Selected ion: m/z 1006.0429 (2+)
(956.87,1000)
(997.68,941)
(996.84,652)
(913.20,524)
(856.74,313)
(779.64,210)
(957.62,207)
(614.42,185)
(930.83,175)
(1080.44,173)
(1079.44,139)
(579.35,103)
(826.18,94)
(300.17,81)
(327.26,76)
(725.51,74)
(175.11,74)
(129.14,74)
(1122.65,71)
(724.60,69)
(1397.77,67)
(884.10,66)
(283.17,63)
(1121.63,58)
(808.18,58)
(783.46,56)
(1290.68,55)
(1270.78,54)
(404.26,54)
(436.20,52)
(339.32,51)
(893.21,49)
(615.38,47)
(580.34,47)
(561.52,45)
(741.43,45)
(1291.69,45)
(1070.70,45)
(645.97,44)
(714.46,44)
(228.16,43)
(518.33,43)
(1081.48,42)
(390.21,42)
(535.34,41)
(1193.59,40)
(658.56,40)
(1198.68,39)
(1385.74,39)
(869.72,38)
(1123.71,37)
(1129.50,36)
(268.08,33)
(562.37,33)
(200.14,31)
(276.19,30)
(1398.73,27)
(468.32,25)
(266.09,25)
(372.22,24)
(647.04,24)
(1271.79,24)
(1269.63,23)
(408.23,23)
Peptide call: NGQPTKDSLQSLQPLKEK, 99%
Modifications: none | Mass error: -1.7 ppm | Bonds covered: 9 of 17 | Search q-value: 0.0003 | Species: Mus musculus | Precursor neutral mass: 2010.071 Da
Marked peaks: 129.14: y1-18, 276.19: y2, 283.17: b3-17, 300.17: b3, 404.26: y3, 614.42: y5, 615.38: y5 iso1, 725.51: y6-17, 741.43: b7, 808.18: y14^2, 856.74: y15^2, 996.84: precursor-18^2, 1070.70: y9, 1269.63: b12, 1270.78: y11, 1271.79: y11 iso1, 1385.74: y12, 1397.77: b13, 1398.73: b13 iso1

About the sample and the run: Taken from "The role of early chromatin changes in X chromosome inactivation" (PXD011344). This one is from Mus musculus. Experimental condition: strain: TX1072 female embryonic stem cell line or derived clone; material: embryonic stem cell nuclear extract; extract: anti-FLAG immunoprecipitation, on-bead digest. The enzyme used for digestion was trypsin. Acquisition details: instrument Orbitrap Fusion, fragmentation HCD. Fragment m/z values are accurate only to about 0.5.